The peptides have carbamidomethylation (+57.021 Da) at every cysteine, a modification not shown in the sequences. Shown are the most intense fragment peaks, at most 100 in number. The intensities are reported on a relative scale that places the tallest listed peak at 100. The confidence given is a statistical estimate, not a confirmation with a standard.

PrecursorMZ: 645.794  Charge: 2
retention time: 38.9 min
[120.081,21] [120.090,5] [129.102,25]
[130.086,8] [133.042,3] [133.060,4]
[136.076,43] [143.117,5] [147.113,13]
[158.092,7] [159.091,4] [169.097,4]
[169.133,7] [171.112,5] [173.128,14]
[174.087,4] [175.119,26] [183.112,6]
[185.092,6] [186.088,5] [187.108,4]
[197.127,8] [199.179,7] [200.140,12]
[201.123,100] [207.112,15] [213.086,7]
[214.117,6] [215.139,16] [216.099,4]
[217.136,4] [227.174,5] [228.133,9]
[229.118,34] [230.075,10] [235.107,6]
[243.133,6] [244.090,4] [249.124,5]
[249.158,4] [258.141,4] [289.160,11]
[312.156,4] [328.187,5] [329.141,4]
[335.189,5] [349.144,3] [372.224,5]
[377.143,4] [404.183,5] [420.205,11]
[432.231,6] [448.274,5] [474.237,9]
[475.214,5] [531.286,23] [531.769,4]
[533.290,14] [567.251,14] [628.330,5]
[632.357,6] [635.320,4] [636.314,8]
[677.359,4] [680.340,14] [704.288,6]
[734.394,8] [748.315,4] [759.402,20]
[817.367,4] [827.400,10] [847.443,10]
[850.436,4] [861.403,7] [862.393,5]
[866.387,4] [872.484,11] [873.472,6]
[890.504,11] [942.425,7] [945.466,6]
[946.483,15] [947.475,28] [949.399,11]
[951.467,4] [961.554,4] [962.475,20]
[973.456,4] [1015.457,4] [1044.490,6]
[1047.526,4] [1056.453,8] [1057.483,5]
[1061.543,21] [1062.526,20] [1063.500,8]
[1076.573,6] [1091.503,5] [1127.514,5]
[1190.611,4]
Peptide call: YANDFLYDGGR (confident)
Elemental formula: C58H79N15O19
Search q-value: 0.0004
Residues whose order the peaks leave open: none
Ion assignments: [(120.081, "F immonium"), (136.076, "Y immonium"), (158.092, "y1-NH3"), (175.119, "y1"), (207.112, "a2"), (235.107, "b2"), (289.160, "y3"), (349.144, "b3"), (404.183, "y4"), (567.251, "y5"), (680.340, "y6"), (827.400, "y7"), (942.425, "y8"), (1127.514, "y10")]

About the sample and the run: Conditions of this sample: organism: Turritopsis sp; material: early stolon; treatment: mechanical injury. The protease here was trypsin. For these measurements the instrument was LTQ Orbitrap and fragmentation was done by HCD.